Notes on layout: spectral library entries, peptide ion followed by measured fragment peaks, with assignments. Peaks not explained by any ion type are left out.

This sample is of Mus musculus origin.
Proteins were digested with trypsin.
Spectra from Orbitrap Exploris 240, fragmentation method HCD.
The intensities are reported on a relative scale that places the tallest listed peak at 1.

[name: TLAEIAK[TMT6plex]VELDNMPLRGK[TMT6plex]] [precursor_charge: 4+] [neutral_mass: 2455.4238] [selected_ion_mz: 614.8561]
| mass/charge | rel_int | assignment |
| ----- | ----- | ----- |
| 157.131 | 0.055 | internal-LA-CO |
| 173.089 | 0.058 | internal-AE-CO |
| 183.146 | 0.081 | internal-PL-CO |
| 185.126 | 0.050 | internal-LA |
| 187.141 | 1.000 | a2 |
| 201.084 | 0.110 | internal-AE |
| 211.141 | 0.048 | internal-PL |
| 215.136 | 0.400 | b2 |
| 230.167 | 0.407 | cleaved tag |
| 286.171 | 0.104 | b3 |
| 314.166 | 0.064 | internal-LAE |
| 376.270 | 0.186 | y1 |
| 391.752 | 0.120 | y5-NH3++ |
| 400.267 | 0.055 | y5++ |
| 415.211 | 0.056 | b4 |
| 429.296 | 0.101 | internal-AK[TMT6plex] |
| 433.292 | 0.097 | y2 |
| 457.325 | 0.042 | internal-K[TMT6plex]V |
| 514.291 | 0.053 | y7-NH3++ |
| 522.805 | 0.538 | y7++ |
| 542.379 | 0.079 | internal-IAK[TMT6plex] |
| 580.318 | 0.052 | y8++ |
| 620.029 | 0.137 | y12+++ |
| 636.860 | 0.133 | y9++ |
| 643.708 | 0.307 | y13+++ |
| 681.400 | 0.275 | y14+++ |
| 701.378 | 0.134 | y10++ |
| 724.412 | 0.100 | y15+++ |
| 724.750 | 0.192 | y15+++ iso1 |
| 748.093 | 0.425 | y16+++ |
| 750.915 | 0.217 | y11++ |
| 782.493 | 0.219 | y5-NH3 |
| 799.522 | 0.098 | y5 |
$$$$
Assignment confidence: 0.99

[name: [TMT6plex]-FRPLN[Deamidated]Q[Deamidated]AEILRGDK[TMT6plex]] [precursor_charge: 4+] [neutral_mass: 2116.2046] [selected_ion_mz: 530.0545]
| mass/charge | rel_int | assignment |
| ----- | ----- | ----- |
| 112.085 | 0.056 | immonium R-NH3 |
| 120.079 | 0.083 | immonium F |
| 201.084 | 0.034 | internal-Q[Deamidated]A |
| 230.166 | 0.266 | cleaved tag |
| 267.169 | 0.082 | b2++ |
| 307.182 | 0.054 | b3-NH3++ |
| 326.166 | 0.033 | internal-PLN[Deamidated] |
| 330.124 | 0.061 | internal-Q[Deamidated]AE |
| 372.237 | 0.068 | b4++ |
| 376.270 | 0.228 | y1 |
| 377.232 | 0.058 | b1 |
| 429.749 | 1.000 | b5++ |
| 465.793 | 0.089 | y6++ |
| 494.268 | 0.062 | b6++ |
| 516.305 | 0.393 | b2-NH3 |
| 548.315 | 0.239 | y3 |
| 565.831 | 0.146 | y8++ |
| 594.307 | 0.260 | b8++ |
| 621.346 | 0.093 | y9-H2O++ |
| 630.351 | 0.635 | y9++ |
| 650.848 | 0.080 | b9++ |
| 679.354 | 0.039 | y10-NH3++ |
| 687.387 | 0.125 | y4-NH3 |
| 687.863 | 0.262 | y10++ |
| 707.387 | 0.032 | b10++ |
| 726.438 | 0.028 | b4-NH3 |
| 744.404 | 0.036 | y11++ |
| 792.930 | 0.048 | y12++ |
| 800.469 | 0.083 | y5-NH3 |
| 1187.610 | 0.038 | b8 |
$$$$
Assignment confidence: 0.90

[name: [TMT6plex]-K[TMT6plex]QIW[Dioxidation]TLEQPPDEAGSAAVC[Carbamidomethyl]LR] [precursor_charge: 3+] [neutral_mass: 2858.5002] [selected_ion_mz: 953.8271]
| mass/charge | rel_int | assignment |
| ----- | ----- | ----- |
| 175.116 | 0.443 | y1 |
| 185.089 | 0.148 | internal-PD-CO |
| 213.084 | 0.249 | internal-PD |
| 230.167 | 0.890 | cleaved tag |
| 342.124 | 0.270 | internal-PDE |
| 414.783 | 0.152 | b3++ |
| 439.174 | 0.164 | internal-PPDE |
| 510.211 | 0.134 | internal-PPDEA |
| 523.815 | 0.584 | b4++ |
| 574.339 | 1.000 | b5++ |
| 587.419 | 0.156 | b1 |
| 630.878 | 0.659 | b6++ |
| 671.814 | 0.342 | y13++ |
| 672.316 | 0.431 | y13++ iso1 |
| 689.364 | 0.140 | y6 |
| 695.399 | 0.904 | b7++ |
| 715.473 | 0.392 | b2 |
| 759.427 | 0.621 | b8++ |
| 776.390 | 0.170 | y7 |
| 833.413 | 0.369 | y8 |
| 904.454 | 0.457 | y9 |
| 1033.488 | 0.617 | y10 |
| 1046.619 | 0.128 | b4 |
| 1147.672 | 0.135 | b5 |
| 1148.517 | 0.410 | y11 |
| 1245.570 | 0.903 | y12 |
| 1260.755 | 0.166 | b6 |
| 1342.615 | 0.836 | y13 |
| 1453.647 | 0.176 | y14-NH3 |
$$$$
Assignment confidence: 0.90

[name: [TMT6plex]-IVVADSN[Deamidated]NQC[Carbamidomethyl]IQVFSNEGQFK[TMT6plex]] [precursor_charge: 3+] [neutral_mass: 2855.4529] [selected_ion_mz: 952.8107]
| mass/charge | rel_int | assignment |
| ----- | ----- | ----- |
| 120.079 | 0.226 | immonium F |
| 133.041 | 0.135 | immonium C(cam) |
| 200.136 | 0.131 | internal-QV-CO |
| 202.079 | 0.073 | internal-SN |
| 228.131 | 0.060 | internal-QV |
| 230.073 | 0.063 | internal-N[Deamidated]N |
| 230.166 | 0.423 | cleaved tag |
| 242.146 | 0.105 | internal-IQ |
| 244.089 | 0.048 | internal-NE |
| 246.123 | 0.173 | internal-C[Carbamidomethyl]I-CO |
| 274.117 | 0.050 | internal-C[Carbamidomethyl]I |
| 315.254 | 0.100 | a1 |
| 343.249 | 0.267 | b1 |
| 376.270 | 0.479 | y1 |
| 402.174 | 0.117 | internal-QC[Carbamidomethyl]I |
| 442.316 | 0.428 | b2 |
| 445.161 | 0.053 | internal-SN[Deamidated]NQ |
| 513.389 | 0.055 | a3 |
| 523.336 | 0.531 | y2 |
| 541.382 | 0.745 | b3 |
| 612.419 | 0.538 | b4 |
| 651.392 | 0.132 | y3 |
| 708.412 | 0.604 | y4 |
| 727.443 | 1.000 | b5 |
| 786.479 | 0.052 | a6 |
| 796.463 | 0.076 | b6-H2O |
| 814.473 | 0.476 | b6 |
| 819.441 | 0.073 | y5-H2O |
| 837.454 | 0.219 | y5 |
| 929.498 | 0.329 | b7 |
| 1015.547 | 0.053 | a8 |
| 1021.502 | 0.059 | y7-NH3 |
| 1025.529 | 0.085 | b8-H2O |
| 1038.524 | 0.448 | y7 |
| 1043.539 | 0.467 | b8 |
| 1167.580 | 0.057 | y8-H2O |
| 1168.569 | 0.083 | y8-NH3 |
| 1171.597 | 0.230 | b9 |
| 1185.589 | 0.509 | y8 |
| 1284.653 | 0.150 | y9 |
| 1303.623 | 0.079 | a10 |
| 1331.624 | 0.141 | b10 |
| 1395.692 | 0.054 | y10-NH3 |
| 1412.711 | 0.070 | y10 |
| 1444.707 | 0.060 | b11 |
$$$$
Assignment confidence: 0.95

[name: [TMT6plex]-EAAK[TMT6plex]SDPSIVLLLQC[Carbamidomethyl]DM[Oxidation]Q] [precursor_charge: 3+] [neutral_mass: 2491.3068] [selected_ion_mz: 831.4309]
| mass/charge | rel_int | assignment |
| ----- | ----- | ----- |
| 147.074 | 0.047 | y1 |
| 230.110 | 0.032 | y2-CH4SO |
| 230.167 | 0.072 | cleaved tag |
| 242.146 | 0.043 | internal-LQ |
| 263.065 | 0.053 | internal-DM[Oxidation] |
| 276.060 | 0.028 | internal-C[Carbamidomethyl]D |
| 294.107 | 0.083 | y2 |
| 359.207 | 0.050 | b1 |
| 409.133 | 0.034 | y3 |
| 423.094 | 0.040 | internal-C[Carbamidomethyl]DM[Oxidation] |
| 530.797 | 1.000 | b6++ |
| 569.160 | 0.044 | y4 |
| 579.323 | 0.032 | b7++ |
| 613.834 | 0.102 | b8-H2O++ |
| 622.837 | 0.304 | b8++ |
| 670.376 | 0.085 | b9-H2O++ |
| 679.378 | 0.608 | b9++ |
| 728.911 | 0.645 | b10++ |
| 785.453 | 0.436 | b11++ |
| 841.996 | 0.080 | b12++ |
| 1060.585 | 0.097 | b6 |
$$$$
Assignment confidence: 0.99

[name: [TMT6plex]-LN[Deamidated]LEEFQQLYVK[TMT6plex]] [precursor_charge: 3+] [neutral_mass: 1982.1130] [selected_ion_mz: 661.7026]
| mass/charge | rel_int | assignment |
| ----- | ----- | ----- |
| 120.079 | 0.890 | immonium F |
| 136.074 | 0.288 | immonium Y |
| 230.166 | 0.220 | cleaved tag |
| 276.129 | 0.127 | internal-FQ |
| 343.249 | 0.146 | b1 |
| 376.270 | 0.613 | y1 |
| 458.273 | 0.618 | b2 |
| 475.336 | 0.600 | y2 |
| 571.356 | 0.270 | b3 |
| 638.397 | 0.983 | y3 |
| 672.404 | 0.058 | a4 |
| 700.394 | 0.444 | b4 |
| 751.478 | 0.277 | y4 |
| 801.442 | 0.187 | a5 |
| 829.436 | 1.000 | b5 |
| 862.509 | 0.066 | y5-NH3 |
| 879.536 | 0.087 | y5 |
| 948.510 | 0.108 | a6 |
| 976.500 | 0.317 | b6 |
| 1076.566 | 0.055 | a7 |
| 1104.562 | 0.182 | b7 |
| 1232.613 | 0.098 | b8 |
$$$$
Assignment confidence: 0.99